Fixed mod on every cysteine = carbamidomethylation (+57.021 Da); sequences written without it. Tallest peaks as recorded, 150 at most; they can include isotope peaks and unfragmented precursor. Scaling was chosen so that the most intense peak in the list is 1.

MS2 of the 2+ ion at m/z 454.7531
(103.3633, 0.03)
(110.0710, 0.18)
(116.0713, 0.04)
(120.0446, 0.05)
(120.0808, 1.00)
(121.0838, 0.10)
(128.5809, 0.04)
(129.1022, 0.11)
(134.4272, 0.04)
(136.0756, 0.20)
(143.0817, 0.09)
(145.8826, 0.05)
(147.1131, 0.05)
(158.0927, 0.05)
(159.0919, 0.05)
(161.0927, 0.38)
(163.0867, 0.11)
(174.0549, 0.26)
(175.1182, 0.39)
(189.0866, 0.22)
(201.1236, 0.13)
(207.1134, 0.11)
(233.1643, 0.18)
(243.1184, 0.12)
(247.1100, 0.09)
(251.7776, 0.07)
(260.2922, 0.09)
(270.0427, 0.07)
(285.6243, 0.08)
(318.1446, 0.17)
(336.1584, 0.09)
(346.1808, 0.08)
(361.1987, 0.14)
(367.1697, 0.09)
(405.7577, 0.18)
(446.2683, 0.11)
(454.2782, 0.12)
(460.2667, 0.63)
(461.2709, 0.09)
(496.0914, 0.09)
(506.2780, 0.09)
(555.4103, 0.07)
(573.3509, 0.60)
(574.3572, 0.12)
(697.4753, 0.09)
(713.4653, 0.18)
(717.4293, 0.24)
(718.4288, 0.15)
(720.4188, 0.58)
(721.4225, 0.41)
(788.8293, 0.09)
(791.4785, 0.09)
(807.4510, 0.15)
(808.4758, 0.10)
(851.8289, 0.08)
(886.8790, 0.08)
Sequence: TSFIVWR
Reliability: 0.99
Modifications: none
Chemical formula: C44H65N11O10
Monoisotopic mass: 907.4916 Da
Error: +0.1 ppm
What each peak is:
F immonium 120.0808
F immonium isotope 121.0838
y1-NH3+ 158.0927
W immonium 159.0919
a2+ 161.0927
y1+ 175.1182
b2+ 189.0866
b3-H2O+ 318.1446
b3+ 336.1584
y2+ 361.1987
y3+ 460.2667
y3+ isotope 461.2709
y4+ 573.3509
y4+ isotope 574.3572
y5+ 720.4188
y5+ isotope 721.4225
y6+ 807.4510

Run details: Sample details: run type: standard. Ion dissociation was performed by HCD. Sample: chemically synthesised peptides.